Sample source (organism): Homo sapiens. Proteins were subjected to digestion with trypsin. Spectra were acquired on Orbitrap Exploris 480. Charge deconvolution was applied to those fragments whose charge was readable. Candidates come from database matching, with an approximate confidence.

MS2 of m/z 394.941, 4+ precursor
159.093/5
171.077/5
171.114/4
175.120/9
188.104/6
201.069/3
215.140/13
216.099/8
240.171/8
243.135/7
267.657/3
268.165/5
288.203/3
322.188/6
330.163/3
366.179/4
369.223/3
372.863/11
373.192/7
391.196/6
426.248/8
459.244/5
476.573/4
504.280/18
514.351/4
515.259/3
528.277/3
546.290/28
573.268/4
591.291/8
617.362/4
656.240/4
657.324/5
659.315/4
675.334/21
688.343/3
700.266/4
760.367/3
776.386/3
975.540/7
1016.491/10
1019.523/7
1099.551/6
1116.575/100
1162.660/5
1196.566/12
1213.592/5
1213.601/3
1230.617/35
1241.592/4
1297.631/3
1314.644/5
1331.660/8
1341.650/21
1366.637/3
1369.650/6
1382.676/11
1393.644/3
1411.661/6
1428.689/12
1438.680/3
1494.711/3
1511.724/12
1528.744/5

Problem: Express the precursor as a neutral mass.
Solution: A neutral mass of 1575.735 Da follows from (m/z − 1.00728) × 4.

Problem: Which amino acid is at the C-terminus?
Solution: R (arginine).

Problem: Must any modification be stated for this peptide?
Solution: No, there is none to report.

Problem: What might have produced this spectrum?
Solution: MNTNPSRGPYHFR [99%]

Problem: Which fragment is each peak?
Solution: 175.120 -> y1 | 322.188 -> y2 | 372.863 -> y9(3+) | 459.244 -> y3 | 657.324 -> y11-18(2+) | 776.386 -> y6 | 1019.523 -> y8 | 1099.551 -> y9-17 | 1116.575 -> y9 | 1213.592 -> y10-17 | 1230.617 -> y10 | 1314.644 -> y11-17 | 1331.660 -> y11 | 1428.689 -> y12-17

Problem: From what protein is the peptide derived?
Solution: Large ribosomal subunit protein uL13 (RPL13A, P40429), residues 62 to 74.